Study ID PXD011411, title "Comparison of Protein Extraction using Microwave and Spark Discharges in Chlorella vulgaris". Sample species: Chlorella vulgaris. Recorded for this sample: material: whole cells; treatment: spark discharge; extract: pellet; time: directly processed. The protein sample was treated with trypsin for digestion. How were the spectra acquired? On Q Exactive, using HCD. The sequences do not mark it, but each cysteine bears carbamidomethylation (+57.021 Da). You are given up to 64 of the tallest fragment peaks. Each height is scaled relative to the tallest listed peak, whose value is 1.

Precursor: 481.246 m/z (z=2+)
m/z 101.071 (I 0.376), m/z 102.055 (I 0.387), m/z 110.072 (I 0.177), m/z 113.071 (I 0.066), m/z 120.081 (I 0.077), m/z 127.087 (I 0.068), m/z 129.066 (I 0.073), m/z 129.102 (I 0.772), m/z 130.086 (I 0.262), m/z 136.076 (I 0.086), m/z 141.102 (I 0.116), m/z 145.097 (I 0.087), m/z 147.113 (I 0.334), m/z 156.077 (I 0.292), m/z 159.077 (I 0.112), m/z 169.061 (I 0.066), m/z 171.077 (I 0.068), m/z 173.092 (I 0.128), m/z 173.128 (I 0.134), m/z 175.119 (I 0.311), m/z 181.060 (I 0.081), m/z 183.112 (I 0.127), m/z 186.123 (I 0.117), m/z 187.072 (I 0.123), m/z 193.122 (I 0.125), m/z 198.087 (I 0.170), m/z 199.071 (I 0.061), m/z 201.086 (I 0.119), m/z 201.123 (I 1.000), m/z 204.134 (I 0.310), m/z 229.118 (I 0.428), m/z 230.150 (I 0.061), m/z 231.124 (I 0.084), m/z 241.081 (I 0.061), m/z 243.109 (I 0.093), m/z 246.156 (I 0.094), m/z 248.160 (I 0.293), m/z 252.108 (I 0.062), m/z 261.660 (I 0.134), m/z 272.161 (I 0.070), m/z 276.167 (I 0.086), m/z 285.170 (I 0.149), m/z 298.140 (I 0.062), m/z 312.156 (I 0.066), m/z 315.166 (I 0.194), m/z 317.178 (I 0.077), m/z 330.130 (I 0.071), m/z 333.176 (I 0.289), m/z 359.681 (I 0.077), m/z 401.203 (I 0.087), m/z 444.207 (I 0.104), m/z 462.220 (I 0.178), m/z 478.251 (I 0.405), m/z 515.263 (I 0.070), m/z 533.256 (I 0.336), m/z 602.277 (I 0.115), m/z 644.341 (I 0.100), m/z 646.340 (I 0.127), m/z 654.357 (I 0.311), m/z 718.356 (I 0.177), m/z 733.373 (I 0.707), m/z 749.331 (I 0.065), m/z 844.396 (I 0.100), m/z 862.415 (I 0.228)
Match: VESLAEEGK [0.99]
PTMs: none; Formula: C40H68N10O17; Monoisotopic mass: 960.4764 Da; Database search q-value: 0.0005; Order not fixed by the main ion series: none
What each peak is:
ion	m/z
y1 +K	147.113
y2 +G	204.134
y3 +E	333.176
y4 +E	462.220
y5 +A	533.256
y6 +L	646.340
y7 +S	733.373
y8 +E	862.415
b2 +VE	229.118
y1-H2O	129.102
y1-NH3	130.086
y2-H2O	186.123
y3-H2O	315.166
y4-H2O	444.207
b3-H2O	298.140
a2	201.123
internal-SLA	272.161
internal-AEE	330.130
internal-ESLA	401.203
imm(E)	102.055